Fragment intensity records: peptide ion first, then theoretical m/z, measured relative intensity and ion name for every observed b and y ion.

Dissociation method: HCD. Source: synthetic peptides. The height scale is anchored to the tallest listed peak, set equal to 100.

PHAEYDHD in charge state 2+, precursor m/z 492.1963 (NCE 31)
235.119:61 = b_2; 271.104:24 = y_2; 443.670:100 = y_7^2; 549.194:11 = y_4; 678.237:11 = y_5; 713.289:14 = b_6;
749.274:45 = y_6; 886.333:12 = y_7

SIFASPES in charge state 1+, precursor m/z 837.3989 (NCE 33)
201.123:22 = b_2; 235.092:11 = y_2; 332.145:100 = y_3; 348.192:32 = b_3; 419.177:17 = y_4; 419.229:13 = b_4

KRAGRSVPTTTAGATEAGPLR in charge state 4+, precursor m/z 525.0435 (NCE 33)
175.119:11 = y_1; 193.132:8 = y_3^2; 221.642:5 = y_4^2; 257.161:3 = y_5^2; 288.203:3 = y_2; 372.206:3 = y_7^2;
378.235:1 = b_7^2; 385.256:17 = y_3; 428.577:5 = b_13^3; 442.277:66 = y_4; 477.286:3 = b_9^2; 485.939:6 = b_15^3;
513.314:80 = y_5; 527.809:6 = b_10^2; 528.953:1 = b_16^3; 578.333:18 = b_11^2; 613.852:24 = b_12^2; 642.357:100 = y_6;
677.881:56 = b_14^2; 728.405:14 = b_15^2; 743.405:14 = y_7; 792.926:24 = b_16^2; 814.442:2 = y_8; 871.463:5 = y_9

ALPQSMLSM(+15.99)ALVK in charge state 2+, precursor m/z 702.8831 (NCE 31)
147.113:8 = y_1; 185.128:3 = b_2; 246.181:5 = y_2; 430.302:2 = y_4; 562.296:1 = y_10^2; 577.338:2 = y_5;
610.823:100 = y_11^2; 628.312:1 = b_6; 664.370:9 = y_6; 667.365:2 = y_12^2; 777.454:9 = y_7; 908.494:7 = y_8;
975.464:3 = b_9; 995.526:32 = y_9; 1123.585:6 = y_10; 1220.638:7 = y_11

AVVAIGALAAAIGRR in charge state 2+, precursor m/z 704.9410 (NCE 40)
171.113:74 = b_2; 175.119:55 = y_1; 270.181:100 = b_3; 331.220:2 = y_2; 341.218:46 = b_4; 357.722:4 = y_7^2;
388.242:2 = y_3; 414.264:5 = y_8^2; 449.783:4 = y_9^2; 454.302:3 = b_5; 478.293:8 = y_10^2; 501.326:2 = y_4;
511.324:4 = b_6; 534.835:10 = y_11^2; 570.354:18 = y_12^2; 572.363:3 = y_5; 582.361:7 = b_7; 619.888:21 = y_13^2;
643.400:7 = y_6; 669.422:4 = y_14^2; 714.437:12 = y_7; 827.521:8 = y_8; 898.558:5 = y_9; 955.580:34 = y_10;
1068.664:11 = y_11; 1139.701:12 = y_12; 1238.769:4 = y_13

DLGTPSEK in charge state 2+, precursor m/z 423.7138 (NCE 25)
147.113:2 = y_1; 229.118:28 = b_2; 276.155:2 = y_2; 286.140:5 = b_3; 363.187:2 = y_3; 366.200:1 = y_7^2;
387.187:5 = b_4; 460.240:34 = y_4; 561.288:6 = y_5; 618.309:100 = y_6

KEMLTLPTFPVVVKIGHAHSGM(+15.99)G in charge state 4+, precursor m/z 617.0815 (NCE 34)
223.075:13 = y_2; 258.145:10 = b_2; 280.096:4 = y_3; 288.116:1 = y_6^2; 302.162:3 = b_5^2; 356.645:3 = y_7^2;
367.128:12 = y_4; 385.156:3 = y_8^2; 389.185:10 = b_3; 407.231:3 = b_7^2; 441.698:4 = y_9^2; 457.754:2 = b_8^2;
468.919:52 = y_14^3; 502.269:18 = b_4; 504.187:16 = y_5; 505.745:11 = y_10^2; 517.942:5 = y_15^3; 531.289:1 = b_9^2;
555.280:17 = y_11^2; 575.224:12 = y_6; 583.975:17 = y_17^3; 603.317:48 = b_5; 604.814:43 = y_12^2; 654.348:20 = y_13^2;
655.352:7 = y_19^3; 700.399:5 = b_19^3; 702.874:100 = y_14^2; 712.283:9 = y_7; 716.401:73 = b_6; 769.305:26 = y_8;
776.409:22 = y_15^2; 826.932:9 = y_16^2; 875.459:17 = y_17^2; 882.389:18 = y_9; 914.502:18 = b_8; 1010.484:14 = y_10;
1061.570:6 = b_9; 1109.552:12 = y_11; 1208.620:3 = y_12

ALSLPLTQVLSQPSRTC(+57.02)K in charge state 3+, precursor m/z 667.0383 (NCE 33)
147.113:2 = y_1; 185.128:34 = b_2; 272.160:32 = b_3; 307.143:3 = y_2; 374.692:3 = y_6^2; 385.245:2 = b_4;
408.191:3 = y_3; 538.779:2 = y_9^2; 564.292:2 = y_4; 588.314:3 = y_10^2; 651.324:2 = y_5; 702.867:22 = y_12^2;
748.377:45 = y_6; 759.409:8 = y_13^2; 807.935:100 = y_14^2; 864.477:8 = y_15^2; 876.436:10 = y_7; 907.993:20 = y_16^2;
963.468:33 = y_8; 1076.552:29 = y_9; 1175.620:12 = y_10; 1303.679:7 = y_11; 1404.726:5 = y_12

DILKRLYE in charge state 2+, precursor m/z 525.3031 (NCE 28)
148.060:8 = y_1; 229.118:50 = b_2; 311.124:17 = y_2; 411.248:83 = y_6^2; 451.777:17 = b_7^2; 467.790:42 = y_7^2;
580.309:33 = y_4; 708.404:67 = y_5; 821.488:100 = y_6